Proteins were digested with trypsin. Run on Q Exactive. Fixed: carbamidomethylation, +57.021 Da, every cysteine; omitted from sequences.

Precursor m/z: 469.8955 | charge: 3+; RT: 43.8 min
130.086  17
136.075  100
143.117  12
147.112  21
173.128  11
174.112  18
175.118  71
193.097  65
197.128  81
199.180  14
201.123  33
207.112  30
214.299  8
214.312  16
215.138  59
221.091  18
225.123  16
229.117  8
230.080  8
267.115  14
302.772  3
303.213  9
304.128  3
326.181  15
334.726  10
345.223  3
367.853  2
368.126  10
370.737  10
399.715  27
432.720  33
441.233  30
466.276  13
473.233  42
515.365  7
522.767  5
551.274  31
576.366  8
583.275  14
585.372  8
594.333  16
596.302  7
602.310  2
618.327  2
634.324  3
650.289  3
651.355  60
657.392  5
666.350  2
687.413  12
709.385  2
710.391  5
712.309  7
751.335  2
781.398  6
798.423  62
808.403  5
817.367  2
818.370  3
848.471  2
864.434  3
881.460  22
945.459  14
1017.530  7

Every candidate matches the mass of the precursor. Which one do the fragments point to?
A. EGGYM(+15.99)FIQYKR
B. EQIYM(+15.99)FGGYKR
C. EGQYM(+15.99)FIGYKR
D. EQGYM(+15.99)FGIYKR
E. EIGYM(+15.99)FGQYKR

The answer is E.

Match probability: 0.99
Fragment annotation: y1+ = 175.118; y2+ = 303.213; y3+ = 466.276; y4+ = 594.333; y5+ = 651.355; y5++ = 326.181; y6+ = 798.423; y6++ = 399.715; y7+ = 945.459; y7++ = 473.233; y9++ = 583.275; y5-NH3+ = 634.324; y6-NH3+ = 781.398; y7-CH4SO+ = 881.460; y7-CH4SO++ = 441.233; y9-CH4SO++ = 551.274; b2-H2O+ = 225.123; a2+ = 215.138; internal GY-CO = 193.097; internal GY = 221.091; internal GYM(+15.99) = 368.126; imm Y = 136.075